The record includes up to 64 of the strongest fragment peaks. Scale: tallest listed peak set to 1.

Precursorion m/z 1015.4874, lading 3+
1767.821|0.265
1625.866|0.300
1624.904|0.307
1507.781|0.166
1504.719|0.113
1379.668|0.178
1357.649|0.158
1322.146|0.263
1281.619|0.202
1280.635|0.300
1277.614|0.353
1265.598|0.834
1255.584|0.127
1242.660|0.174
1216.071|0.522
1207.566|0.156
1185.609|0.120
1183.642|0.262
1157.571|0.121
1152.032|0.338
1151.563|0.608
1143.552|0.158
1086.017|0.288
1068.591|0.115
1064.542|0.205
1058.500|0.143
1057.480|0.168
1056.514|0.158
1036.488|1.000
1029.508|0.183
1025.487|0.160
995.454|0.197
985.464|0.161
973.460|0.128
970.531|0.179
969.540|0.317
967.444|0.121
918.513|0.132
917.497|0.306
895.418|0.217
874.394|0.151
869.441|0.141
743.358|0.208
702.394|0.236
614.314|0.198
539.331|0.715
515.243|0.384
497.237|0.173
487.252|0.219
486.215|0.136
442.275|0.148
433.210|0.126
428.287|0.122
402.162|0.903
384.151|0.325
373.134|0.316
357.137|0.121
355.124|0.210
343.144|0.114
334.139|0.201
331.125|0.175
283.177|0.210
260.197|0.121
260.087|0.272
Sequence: none found
Neutral mass: 3043.440 Da

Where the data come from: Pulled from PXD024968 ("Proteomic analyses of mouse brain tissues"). The material is from Mus musculus. The protease used was trypsin. MS2 spectra: HCD, acquired on Q Exactive HF.